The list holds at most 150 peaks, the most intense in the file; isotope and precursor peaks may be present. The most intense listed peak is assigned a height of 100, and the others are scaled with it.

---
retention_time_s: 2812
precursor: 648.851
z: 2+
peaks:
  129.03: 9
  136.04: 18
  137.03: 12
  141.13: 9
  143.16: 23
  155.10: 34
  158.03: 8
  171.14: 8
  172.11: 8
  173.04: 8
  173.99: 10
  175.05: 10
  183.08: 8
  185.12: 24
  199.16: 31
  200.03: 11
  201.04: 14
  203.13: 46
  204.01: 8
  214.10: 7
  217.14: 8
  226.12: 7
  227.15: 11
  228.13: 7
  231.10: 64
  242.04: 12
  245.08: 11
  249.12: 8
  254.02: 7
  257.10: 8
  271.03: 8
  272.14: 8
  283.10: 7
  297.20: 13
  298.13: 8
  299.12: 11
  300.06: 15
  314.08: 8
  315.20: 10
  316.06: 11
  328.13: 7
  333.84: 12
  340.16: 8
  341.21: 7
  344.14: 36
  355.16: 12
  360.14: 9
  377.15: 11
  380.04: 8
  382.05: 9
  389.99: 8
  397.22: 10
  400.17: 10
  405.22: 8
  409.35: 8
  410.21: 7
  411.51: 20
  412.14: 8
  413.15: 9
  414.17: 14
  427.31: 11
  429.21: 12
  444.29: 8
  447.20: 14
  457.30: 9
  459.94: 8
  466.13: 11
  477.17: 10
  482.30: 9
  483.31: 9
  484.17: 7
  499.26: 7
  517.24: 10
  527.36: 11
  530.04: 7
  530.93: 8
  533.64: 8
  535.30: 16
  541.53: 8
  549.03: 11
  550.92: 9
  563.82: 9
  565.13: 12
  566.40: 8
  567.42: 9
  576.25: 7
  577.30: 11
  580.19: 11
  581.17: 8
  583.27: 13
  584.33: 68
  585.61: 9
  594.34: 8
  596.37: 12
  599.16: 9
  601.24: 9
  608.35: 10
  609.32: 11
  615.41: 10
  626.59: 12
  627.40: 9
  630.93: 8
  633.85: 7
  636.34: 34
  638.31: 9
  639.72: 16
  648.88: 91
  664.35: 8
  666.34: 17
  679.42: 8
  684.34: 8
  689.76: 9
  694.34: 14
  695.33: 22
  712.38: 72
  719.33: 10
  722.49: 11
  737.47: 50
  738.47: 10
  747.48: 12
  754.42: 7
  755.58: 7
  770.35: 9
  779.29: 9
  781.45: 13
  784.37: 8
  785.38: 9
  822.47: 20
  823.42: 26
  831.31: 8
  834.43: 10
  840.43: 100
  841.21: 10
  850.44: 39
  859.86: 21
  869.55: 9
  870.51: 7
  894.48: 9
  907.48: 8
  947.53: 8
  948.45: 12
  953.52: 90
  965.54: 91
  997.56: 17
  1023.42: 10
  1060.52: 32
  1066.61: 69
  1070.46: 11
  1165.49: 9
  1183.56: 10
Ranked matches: {"VMLLQQGLNDR(+10)": "99%"}
Matched intensity: 32%
Cleavages seen: 9 of 10
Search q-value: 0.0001
Source protein: Condensin complex subunit 3 (NCAPG, Q9BPX3)
Residues: 247-257
Species: Homo sapiens
Residues whose order the peaks leave open: V1-M2
Interpreted peaks: y7 (840.43) | y8 (953.52) | y6 (712.38) | y9 (1066.61) | y5 (584.33) | b2 (231.10) | a2 (203.13) | b3 (344.14) | y7-17 (823.42) | y1 (185.12) | y6-17 or b6-18 (695.33) | b9 (997.56) | y2 (300.06) | y6-18 (694.34) | y3 (414.17) | y4 (527.36) | y3-17 (397.22) | b4 (457.30) | b7 (770.35) | y5-18 (566.40) | y2-17 (283.10) | b2-17 (214.10)

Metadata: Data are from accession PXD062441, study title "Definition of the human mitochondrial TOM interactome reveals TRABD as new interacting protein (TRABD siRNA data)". The origin of the sample is Homo sapiens. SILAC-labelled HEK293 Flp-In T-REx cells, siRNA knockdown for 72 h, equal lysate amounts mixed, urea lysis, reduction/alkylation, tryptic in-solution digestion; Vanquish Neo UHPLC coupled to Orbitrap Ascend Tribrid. The sample: strain: HEK293 Flp-In T-REx; material: whole cell lysate; medium: SILAC DMEM high glucose with 10% dialyzed FBS; time: 72 h after siRNA transfection; silac mix: TRABD siRNA versus non-targeting siRNA. Digested with trypsin. Acquisition details: instrument Orbitrap Ascend, fragmentation HCD. Fragment m/z values are accurate only to about 0.5.